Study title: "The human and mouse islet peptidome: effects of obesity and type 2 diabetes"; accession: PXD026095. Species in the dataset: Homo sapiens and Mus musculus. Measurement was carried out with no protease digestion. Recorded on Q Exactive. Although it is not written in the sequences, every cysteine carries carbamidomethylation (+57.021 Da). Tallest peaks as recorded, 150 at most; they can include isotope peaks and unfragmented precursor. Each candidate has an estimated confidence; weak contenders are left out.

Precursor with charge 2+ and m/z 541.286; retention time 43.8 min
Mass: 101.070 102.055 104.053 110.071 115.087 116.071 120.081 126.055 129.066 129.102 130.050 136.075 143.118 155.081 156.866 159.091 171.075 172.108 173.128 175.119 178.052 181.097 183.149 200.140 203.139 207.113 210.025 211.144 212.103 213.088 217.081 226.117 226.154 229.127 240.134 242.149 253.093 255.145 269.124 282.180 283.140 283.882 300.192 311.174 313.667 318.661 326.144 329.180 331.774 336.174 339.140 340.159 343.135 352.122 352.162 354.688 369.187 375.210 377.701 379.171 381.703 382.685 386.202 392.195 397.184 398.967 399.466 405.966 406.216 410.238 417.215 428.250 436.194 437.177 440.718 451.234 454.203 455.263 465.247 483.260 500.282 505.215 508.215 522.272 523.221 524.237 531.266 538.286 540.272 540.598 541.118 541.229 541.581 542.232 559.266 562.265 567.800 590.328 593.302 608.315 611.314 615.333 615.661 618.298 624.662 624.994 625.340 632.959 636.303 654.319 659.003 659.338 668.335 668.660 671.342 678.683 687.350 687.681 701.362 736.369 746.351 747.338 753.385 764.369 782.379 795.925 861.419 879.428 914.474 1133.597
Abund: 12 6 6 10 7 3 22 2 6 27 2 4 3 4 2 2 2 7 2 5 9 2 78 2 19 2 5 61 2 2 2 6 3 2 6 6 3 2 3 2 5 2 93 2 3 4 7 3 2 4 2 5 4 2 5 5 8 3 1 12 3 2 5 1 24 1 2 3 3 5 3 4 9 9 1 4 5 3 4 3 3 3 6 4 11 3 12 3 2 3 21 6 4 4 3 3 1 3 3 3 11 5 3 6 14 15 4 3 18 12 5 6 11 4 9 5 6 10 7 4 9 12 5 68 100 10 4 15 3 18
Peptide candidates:
1. GGGPGAGSLQPLA, probability 0.99
Modified residues: none
Theoretical neutral mass: 1080.5564 Da
Explained intensity: 40%
Source protein: Insulin (INS, P01308)
Protein's organism: Homo sapiens
Neutral mass: 1080.557 Da
Fragment annotation: y2 (203.14), y3 (300.19), y4 (428.25), b4 (269.12), b5 (326.14), b6 (397.18), b7 (454.20), b9 (654.32), b10 (782.38), b11 (879.43), y3-18 (282.18), y4-18 (410.24), b6-18 (379.17), b7-18 (436.19), b8-18 (523.22), b9-18 (636.30), b10-18 (764.37), b11-18 (861.42), a6 (369.19), internal GGP (212.10), internal PGA (226.12), internal GPGA (283.14), internal SLQ (329.18), internal GSLQ (386.20), imm. Q (101.07)